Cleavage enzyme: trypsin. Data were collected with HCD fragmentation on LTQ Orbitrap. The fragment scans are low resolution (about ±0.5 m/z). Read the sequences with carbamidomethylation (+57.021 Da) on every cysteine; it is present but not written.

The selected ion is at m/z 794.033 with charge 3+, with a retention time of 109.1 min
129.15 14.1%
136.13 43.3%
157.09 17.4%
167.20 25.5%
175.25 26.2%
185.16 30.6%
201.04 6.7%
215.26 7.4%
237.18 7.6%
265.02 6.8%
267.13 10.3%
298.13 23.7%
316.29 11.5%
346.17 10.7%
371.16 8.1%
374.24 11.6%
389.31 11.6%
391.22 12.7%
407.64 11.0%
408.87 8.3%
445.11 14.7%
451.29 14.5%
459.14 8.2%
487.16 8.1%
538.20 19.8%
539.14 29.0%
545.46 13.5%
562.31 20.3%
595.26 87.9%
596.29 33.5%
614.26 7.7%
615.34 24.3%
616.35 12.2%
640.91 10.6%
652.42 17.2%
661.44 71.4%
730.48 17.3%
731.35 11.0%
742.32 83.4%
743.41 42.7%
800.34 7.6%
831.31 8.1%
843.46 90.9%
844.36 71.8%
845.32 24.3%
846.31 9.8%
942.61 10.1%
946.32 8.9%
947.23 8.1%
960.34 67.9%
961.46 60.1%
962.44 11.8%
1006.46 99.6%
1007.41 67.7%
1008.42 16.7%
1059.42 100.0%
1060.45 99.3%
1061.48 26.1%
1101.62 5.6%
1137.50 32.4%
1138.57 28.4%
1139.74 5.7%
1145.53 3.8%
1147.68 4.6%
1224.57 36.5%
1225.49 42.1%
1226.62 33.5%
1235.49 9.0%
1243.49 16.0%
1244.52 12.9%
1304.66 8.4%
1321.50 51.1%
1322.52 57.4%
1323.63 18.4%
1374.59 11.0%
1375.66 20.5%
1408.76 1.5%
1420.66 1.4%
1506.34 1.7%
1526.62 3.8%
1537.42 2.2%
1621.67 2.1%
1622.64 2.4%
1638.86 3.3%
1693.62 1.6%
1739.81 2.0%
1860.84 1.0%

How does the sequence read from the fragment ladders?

The uncharged mass of the precursor at m/z 794.033 (3+) is 2379.077 Da.

y series read C-terminus first; origin at water plus a proton (19.018):
y1 175.25: +156.23 = R
y3 391.22: +215.97 = a gap consistent with D + T, or E + S
y4 538.20: +146.98 = F
y5 595.26: +57.06 = G
y6 742.32: +147.06 = F
y7 843.46: +101.14 = T
y8 1006.46: +163.00 = Y
y9 1137.50: +131.04 = M
y10 1224.57: +87.07 = S
y11 1321.50: +96.93 = P
y12 1420.66: +99.16 = V
Last y ion to MH+: 959.42 = an unassigned stretch

b ladder, read from the N-terminal end, beginning with a proton (1.007):
b(n) 389.31: +388.30 = an unassigned stretch
b(n) 615.34: +226.03 = a gap consistent with E + P, or L/I + L/I
b(n) 730.48: +115.14 = D
b(n) 960.34: +229.86 = a gap consistent with D + D, or E + T, or M + V
b(n) 1059.42: +99.08 = V
b(n) 1243.49: +184.07 = a gap consistent with A + L/I, or P + S
b(n) 1374.59: +131.10 = M
b(n) 1638.86: +264.27 = a gap consistent with T + Y

These singly charged ions give only part of the sequence: [388.30][226.03]D[229.86]VPSMYTFGF[215.97]R.

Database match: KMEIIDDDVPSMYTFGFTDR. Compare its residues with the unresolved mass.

388.30: KME, 388.178 by calculation
226.03: II, 226.168 by calculation
229.86: DD, 230.054 by calculation
215.97: TD, 216.075 by calculation
Calculated mass 2379.076 Da; observed 2379.077 Da.

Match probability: 99%
Peak labels: 136.13 [Imm-Y] | 157.09 [y1-H2O+] | 175.25 [y1+] | 298.13 [y5++] | 371.16 [b3-H2O+] | 374.24 [y3-NH3+] | 389.31 [b3+] | 391.22 [y3+] | 538.20 [y4+] | 595.26 [y5+] | 596.29 [y5+ 13C] | 615.34 [b5+] | 616.35 [b5+ 13C] | 652.42 [y11-H2O++] | 661.44 [y11++] | 730.48 [b6+] | 742.32 [y6+] | 743.41 [y6+ 13C] | 843.46 [y7+] | 960.34 [b8+] | 1006.46 [y8+] | 1007.41 [y8+ 13C] | 1059.42 [b9+] | 1137.50 [y9+] | 1138.57 [y9+ 13C] | 1224.57 [y10+] | 1243.49 [b11+] | 1244.52 [b11+ 13C] | 1321.50 [y11+] | 1374.59 [b12+] | 1420.66 [y12+] | 1621.67 [b14-NH3+] | 1622.64 [b14-NH3+ 13C] | 1638.86 [b14+]